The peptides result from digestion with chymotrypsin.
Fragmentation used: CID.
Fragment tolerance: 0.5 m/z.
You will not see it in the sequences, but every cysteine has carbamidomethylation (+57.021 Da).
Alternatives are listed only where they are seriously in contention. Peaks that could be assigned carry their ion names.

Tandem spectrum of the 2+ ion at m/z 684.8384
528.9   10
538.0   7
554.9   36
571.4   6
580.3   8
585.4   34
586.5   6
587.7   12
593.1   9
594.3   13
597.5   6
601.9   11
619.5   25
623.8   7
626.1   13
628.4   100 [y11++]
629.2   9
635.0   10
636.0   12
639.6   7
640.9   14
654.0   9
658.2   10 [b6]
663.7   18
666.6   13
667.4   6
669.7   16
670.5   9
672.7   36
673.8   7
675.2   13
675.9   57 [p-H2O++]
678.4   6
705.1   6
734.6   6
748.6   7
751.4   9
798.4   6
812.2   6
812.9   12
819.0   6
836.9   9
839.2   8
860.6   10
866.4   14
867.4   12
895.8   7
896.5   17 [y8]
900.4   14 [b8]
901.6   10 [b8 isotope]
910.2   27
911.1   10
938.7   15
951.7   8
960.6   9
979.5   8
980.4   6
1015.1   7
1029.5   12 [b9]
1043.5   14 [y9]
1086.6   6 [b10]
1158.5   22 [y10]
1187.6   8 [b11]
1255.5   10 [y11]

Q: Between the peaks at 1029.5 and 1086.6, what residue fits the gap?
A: A residue mass of 57.0, that of glycine (G), matches the observed gap of 57.1.

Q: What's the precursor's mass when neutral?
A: From (m/z − 1.00728) × 2 we get 1367.662 Da.

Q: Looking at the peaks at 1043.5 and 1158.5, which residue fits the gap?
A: Spacing 115.0 -> aspartate (D), residue mass 115.0.

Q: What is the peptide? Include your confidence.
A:
* IPDFGKLEEGTY (99%)

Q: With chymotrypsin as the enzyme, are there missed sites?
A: Missed cleavage count: 2; located after F4 and L7.

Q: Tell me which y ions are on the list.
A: y8, y9, y10 and y11.

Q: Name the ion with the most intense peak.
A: m/z 628.4: y11++, the last 11 residues (PDFGKLEEGTY), charge 2+.